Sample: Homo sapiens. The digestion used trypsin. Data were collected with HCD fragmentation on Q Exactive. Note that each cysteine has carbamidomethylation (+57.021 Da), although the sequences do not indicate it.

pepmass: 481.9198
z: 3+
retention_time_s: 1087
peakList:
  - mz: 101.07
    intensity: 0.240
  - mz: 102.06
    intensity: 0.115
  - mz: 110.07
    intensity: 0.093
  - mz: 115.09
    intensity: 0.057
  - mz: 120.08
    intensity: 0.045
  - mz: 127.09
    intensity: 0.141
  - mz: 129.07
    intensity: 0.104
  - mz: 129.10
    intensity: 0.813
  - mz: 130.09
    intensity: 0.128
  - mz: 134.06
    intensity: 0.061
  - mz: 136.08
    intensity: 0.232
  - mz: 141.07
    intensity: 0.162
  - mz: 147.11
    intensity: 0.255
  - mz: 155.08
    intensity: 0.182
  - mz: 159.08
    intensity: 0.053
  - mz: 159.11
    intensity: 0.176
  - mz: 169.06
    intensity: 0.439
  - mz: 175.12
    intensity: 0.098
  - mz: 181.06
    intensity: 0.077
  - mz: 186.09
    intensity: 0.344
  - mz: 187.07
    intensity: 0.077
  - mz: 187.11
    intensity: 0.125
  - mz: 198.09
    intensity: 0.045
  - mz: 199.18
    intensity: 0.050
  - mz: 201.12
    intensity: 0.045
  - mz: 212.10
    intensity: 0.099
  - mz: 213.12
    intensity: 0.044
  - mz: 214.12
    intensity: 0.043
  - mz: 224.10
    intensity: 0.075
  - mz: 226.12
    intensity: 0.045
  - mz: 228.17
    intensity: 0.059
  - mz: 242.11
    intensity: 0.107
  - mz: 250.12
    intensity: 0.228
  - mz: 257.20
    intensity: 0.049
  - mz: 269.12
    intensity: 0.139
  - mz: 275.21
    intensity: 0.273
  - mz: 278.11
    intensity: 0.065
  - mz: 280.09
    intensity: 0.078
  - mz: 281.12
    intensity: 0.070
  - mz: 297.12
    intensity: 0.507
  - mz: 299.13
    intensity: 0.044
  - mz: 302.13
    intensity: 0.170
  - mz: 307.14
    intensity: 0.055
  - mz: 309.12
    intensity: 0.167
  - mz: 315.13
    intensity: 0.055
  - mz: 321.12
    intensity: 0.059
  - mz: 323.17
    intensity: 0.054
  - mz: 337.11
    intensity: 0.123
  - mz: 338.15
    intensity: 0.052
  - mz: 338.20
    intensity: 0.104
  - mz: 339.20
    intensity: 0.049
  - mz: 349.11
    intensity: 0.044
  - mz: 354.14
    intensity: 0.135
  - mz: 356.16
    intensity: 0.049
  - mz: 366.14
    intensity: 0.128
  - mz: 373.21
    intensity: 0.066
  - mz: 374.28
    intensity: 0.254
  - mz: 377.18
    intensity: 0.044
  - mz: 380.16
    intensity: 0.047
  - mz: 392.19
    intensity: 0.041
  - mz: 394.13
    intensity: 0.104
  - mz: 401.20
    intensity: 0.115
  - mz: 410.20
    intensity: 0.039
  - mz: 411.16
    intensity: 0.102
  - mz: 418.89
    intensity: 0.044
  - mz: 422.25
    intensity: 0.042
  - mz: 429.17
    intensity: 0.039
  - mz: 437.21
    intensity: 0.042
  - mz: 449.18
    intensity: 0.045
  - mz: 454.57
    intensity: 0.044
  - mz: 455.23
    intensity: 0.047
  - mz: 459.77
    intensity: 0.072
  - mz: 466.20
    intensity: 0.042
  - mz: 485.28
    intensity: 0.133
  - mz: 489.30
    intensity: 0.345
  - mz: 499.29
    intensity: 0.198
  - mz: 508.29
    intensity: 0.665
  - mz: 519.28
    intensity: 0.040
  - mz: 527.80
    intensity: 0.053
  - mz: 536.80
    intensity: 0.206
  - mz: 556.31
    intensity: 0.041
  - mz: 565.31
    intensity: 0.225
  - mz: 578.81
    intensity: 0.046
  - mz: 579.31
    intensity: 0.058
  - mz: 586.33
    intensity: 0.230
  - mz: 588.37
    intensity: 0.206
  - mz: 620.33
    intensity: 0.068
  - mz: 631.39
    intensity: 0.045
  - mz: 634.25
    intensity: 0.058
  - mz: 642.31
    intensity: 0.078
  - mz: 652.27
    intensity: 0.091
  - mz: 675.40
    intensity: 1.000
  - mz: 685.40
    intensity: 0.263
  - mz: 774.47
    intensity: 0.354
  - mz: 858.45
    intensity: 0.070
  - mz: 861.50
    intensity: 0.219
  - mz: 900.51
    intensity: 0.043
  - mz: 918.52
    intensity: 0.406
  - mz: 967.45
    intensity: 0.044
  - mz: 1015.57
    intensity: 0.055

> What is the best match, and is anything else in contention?
EGQGGPGSVSVDVKK
Match probability: 0.99

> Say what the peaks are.
m/z 101.07: imm(Q)
m/z 102.06: a1
m/z 127.09: int. GP-CO
m/z 129.10: y1-H2O
m/z 130.09: y1-NH3
m/z 147.11: y1
m/z 155.08: int. GP
m/z 159.08: a2
m/z 159.11: int. SV-CO
m/z 169.06: b2-H2O
m/z 186.09: int. GQ
m/z 187.07: b2
m/z 187.11: int. SV
m/z 212.10: int. GGP
m/z 224.10: int. PGS-H2O
m/z 228.17: int. VK
m/z 242.11: int. PGS
m/z 257.20: y2-H2O
m/z 269.12: int. GGPG
m/z 275.21: y2
m/z 297.12: b3-H2O
m/z 299.13: int. GPGS
m/z 302.13: int. SVD
m/z 315.13: b3
m/z 338.20: y6++
m/z 354.14: b4-H2O
m/z 373.21: int. SVSV
m/z 374.28: y3
m/z 401.20: int. VSVD
m/z 411.16: b5-H2O
m/z 422.25: y8-H2O++
m/z 429.17: b5
m/z 459.77: y9++
m/z 489.30: y4
m/z 499.29: y10-H2O++
m/z 508.29: y10++
m/z 527.80: y11-H2O++
m/z 536.80: y11++
m/z 556.31: y12-H2O++
m/z 565.31: y12++
m/z 588.37: y5
m/z 652.27: b8-H2O
m/z 675.40: y6
m/z 774.47: y7
m/z 861.50: y8
m/z 900.51: y9-H2O
m/z 918.52: y9
m/z 1015.57: y10